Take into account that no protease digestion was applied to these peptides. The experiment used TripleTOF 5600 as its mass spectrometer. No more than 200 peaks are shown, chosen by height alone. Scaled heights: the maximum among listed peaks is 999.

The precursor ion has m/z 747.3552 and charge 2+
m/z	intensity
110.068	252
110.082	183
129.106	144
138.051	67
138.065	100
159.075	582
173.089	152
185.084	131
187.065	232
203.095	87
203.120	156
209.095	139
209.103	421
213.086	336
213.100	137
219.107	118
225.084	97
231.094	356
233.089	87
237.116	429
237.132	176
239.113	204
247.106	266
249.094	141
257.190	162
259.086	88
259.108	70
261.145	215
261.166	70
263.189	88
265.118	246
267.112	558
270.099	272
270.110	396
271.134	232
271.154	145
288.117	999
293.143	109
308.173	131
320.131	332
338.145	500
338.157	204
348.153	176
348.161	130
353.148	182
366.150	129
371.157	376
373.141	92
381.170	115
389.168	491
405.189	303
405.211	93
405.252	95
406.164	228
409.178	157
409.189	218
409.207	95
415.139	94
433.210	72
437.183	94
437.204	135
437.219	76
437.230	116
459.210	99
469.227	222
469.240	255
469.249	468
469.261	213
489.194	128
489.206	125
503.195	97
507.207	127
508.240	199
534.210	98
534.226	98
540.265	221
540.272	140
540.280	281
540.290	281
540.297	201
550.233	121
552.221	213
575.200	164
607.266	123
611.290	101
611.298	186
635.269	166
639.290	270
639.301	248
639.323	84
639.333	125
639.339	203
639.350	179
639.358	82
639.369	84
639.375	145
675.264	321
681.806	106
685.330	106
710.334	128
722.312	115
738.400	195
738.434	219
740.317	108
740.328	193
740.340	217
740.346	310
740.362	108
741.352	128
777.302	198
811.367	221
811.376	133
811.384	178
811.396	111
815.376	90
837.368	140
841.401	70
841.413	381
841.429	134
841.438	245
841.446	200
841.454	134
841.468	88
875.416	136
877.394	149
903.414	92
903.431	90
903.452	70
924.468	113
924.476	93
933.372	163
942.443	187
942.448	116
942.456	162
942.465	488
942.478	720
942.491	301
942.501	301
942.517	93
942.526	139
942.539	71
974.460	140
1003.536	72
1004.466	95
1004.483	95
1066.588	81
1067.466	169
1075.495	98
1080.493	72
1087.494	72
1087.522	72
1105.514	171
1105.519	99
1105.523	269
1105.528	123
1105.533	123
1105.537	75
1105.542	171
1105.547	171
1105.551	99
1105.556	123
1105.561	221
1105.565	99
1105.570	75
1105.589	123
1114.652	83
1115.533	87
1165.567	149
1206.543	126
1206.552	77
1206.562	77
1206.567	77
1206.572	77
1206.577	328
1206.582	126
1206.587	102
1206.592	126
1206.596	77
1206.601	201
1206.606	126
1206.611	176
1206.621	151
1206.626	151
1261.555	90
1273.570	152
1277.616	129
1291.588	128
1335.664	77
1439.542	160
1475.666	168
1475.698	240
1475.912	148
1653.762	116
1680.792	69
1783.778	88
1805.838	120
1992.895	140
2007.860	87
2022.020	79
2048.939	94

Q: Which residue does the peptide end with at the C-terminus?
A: L/I, leucine or isoleucine.

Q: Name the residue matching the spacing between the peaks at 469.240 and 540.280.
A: Gap of 71.040 observed, consistent with residue mass 71.037 for alanine (A).

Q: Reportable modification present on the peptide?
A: The answer is no.

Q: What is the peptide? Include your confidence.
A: TGETYTCVVAHEAL - 99%

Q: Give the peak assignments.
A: 110.068 imm H, 159.075 b2, 270.110 b3-H2O, 288.117 b3, 308.173 internal VAH, 320.131 internal AHE-H2O, 338.145 internal AHE, 371.157 b4-H2O, 389.168 b4, 409.178 internal AHEA, 437.219 internal VAHE, 469.240 y4, 534.210 b5-H2O, 540.280 y5, 552.221 b5, 635.269 b6-H2O, 639.350 y6, 681.806 b13 2+, 738.400 y7, 837.368 b8-H2O, 841.429 y8, 924.468 y9-H2O, 942.465 y9, 1087.522 y10-H2O, 1105.542 y10, 1206.577 y11, 1273.570 b12-H2O, 1291.588 b12, 1335.664 y12

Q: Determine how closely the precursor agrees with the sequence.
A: Against the calculated m/z of 747.3507, the error is +6.1 ppm.

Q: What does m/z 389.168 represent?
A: At m/z 389.168: b4, corresponding to the first 4 residues (TGET), charge 1+.

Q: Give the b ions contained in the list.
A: b2, b3, b4, b5, b12 and b13.

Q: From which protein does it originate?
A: Immunoglobulin heavy constant mu (IGHM, P01871), residues 407 to 420.